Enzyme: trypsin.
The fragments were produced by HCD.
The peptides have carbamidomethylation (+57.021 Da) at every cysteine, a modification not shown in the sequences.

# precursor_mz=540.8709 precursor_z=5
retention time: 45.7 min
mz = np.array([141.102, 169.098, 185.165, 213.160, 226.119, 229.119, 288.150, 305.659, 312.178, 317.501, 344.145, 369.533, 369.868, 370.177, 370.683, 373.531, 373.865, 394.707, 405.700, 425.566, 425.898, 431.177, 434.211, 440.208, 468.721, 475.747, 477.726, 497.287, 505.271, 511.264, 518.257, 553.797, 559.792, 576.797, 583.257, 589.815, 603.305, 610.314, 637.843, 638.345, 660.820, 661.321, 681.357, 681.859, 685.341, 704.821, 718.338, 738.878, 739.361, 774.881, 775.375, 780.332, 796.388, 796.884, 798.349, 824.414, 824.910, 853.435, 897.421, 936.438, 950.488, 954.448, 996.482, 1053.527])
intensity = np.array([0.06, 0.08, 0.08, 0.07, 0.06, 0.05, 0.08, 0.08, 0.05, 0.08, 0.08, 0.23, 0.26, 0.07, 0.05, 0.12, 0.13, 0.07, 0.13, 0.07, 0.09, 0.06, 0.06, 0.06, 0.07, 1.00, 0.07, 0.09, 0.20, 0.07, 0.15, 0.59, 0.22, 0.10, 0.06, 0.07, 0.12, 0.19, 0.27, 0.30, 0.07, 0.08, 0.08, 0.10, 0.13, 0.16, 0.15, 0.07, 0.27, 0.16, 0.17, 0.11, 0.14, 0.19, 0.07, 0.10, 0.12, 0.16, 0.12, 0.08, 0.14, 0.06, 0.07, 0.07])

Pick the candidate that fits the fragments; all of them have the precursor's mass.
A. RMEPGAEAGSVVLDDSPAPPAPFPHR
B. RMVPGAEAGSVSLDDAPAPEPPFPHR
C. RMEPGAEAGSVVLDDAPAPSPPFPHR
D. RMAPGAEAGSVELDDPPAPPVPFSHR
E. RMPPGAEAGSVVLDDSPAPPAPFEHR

Selected: E, RMPPGAEAGSVVLDDSPAPPAPFEHR. Ion matches (b and y): 2 for A, 2 for B, 2 for C, 2 for D and 26 for E.

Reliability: high
Identified fragments:
312.178 y2 +HR
685.341 y5 +PFE
229.119 y5(3+)
853.435 y7 +PA
950.488 y8 +P
475.747 y8(2+)
317.501 y8(3+)
511.264 y9(2+) +A
559.792 y10(2+) +P
373.531 y10(3+)
603.305 y11(2+) +S
660.820 y12(2+) +D
718.338 y13(2+) +D
774.881 y14(2+) +L
824.414 y15(2+) +V
288.150 b2 +RM
610.314 b6
305.659 b6(2+)
739.361 b7 +E
370.177 b7(2+)
405.700 b8(2+) +A
434.211 b9(2+) +G
954.448 b10 +S
477.726 b10(2+)
1053.527 b11 +V
576.797 b12(2+) +V
936.438 b10-H2O
468.721 b10-H2O(2+)
518.257 b11-H2O(2+)
141.102 int. PA-CO
169.098 int. PA
185.165 int. VL-CO
213.160 int. VL
226.119 int. PGA
344.145 int. LDD
431.177 int. LDDS
373.865 y10(3+)+i
661.321 y12(2+)+i
775.375 y14(2+)+i
824.910 y15(2+)+i